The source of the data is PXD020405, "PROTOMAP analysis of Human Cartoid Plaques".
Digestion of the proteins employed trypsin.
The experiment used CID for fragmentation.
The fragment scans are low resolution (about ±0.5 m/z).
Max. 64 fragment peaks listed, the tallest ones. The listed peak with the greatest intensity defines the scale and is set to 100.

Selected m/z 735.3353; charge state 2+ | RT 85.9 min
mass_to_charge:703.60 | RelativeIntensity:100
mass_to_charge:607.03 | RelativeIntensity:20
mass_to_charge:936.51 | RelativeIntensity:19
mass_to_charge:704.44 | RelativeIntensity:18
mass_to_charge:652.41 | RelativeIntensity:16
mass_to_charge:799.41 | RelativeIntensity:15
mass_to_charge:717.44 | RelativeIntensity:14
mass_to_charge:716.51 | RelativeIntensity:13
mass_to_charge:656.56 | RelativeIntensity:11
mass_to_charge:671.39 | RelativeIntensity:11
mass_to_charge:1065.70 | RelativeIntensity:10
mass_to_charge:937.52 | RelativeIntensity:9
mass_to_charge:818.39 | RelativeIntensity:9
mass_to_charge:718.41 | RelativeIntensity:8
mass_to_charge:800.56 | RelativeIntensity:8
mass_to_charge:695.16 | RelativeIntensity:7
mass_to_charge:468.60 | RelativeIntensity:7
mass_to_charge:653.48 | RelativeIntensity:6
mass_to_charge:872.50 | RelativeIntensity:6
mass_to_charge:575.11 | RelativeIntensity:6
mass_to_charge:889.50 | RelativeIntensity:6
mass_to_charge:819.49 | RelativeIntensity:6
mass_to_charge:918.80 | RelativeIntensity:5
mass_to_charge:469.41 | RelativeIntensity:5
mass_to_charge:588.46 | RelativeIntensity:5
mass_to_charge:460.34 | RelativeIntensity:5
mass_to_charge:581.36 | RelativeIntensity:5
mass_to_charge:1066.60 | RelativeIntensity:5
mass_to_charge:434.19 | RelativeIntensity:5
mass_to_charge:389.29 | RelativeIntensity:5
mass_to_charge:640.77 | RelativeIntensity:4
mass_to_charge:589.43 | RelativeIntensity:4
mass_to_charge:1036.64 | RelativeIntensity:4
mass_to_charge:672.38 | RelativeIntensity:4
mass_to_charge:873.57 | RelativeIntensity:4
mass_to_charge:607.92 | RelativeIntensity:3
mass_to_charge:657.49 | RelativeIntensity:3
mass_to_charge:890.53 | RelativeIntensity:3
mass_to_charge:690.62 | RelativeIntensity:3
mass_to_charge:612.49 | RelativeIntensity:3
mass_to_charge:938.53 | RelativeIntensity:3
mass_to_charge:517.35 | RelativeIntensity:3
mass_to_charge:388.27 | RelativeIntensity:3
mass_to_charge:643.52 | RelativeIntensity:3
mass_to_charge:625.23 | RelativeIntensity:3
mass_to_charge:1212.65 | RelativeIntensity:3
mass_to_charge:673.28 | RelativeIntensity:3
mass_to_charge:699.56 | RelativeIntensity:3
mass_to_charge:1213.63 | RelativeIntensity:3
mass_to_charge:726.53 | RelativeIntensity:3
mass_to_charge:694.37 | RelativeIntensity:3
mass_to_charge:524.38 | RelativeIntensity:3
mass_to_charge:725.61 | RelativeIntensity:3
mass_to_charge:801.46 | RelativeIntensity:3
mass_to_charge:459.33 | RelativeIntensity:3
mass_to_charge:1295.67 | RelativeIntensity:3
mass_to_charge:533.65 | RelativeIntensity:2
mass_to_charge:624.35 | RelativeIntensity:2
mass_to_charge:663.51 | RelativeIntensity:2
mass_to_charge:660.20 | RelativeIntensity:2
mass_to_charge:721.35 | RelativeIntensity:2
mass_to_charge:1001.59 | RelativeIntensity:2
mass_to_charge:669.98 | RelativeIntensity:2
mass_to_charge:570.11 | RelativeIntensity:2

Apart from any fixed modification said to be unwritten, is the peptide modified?
Yes, the following: oxidation on M9.

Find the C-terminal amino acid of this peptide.
Arginine, R.

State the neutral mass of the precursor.
It is 1468.656 Da, since (m/z − 1.00728) × 2 gives that value.

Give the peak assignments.
- 434.19: y3 +MQR
- 581.36: y4 +M(+15.99)
- 652.41: y5 +A
- 799.41: y6 +F
- 936.51: y7 +H
- 1065.70: y8 +E
- 1212.65: y9 +F
- 607.03: y9^2
- 656.56: y10^2 +V
- 671.39: b6
- 818.39: b7 +F
- 889.50: b8 +A
- 1036.64: b9 +M(+15.99)
- 1295.67: b11 +MQ
- 672.38: b6+i
- 800.56: y6+i
- 819.49: b7+i
- 890.53: b8+i
- 937.52: y7+i
- 1066.60: y8+i
- 1213.63: y9+i

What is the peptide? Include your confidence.
#1 SAVFEHFAM(+15.99)MQR 0.90
#2 SAVFEHFAMM(+15.99)QR 0.05
These differ only in where the modification sits.

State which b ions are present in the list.
b6, b7, b8, b9 and b11.

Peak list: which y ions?
y3, y4, y5, y6, y7, y8, y9 and y10.

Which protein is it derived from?
Vitronectin (VTN, P04004), residues 299 to 310.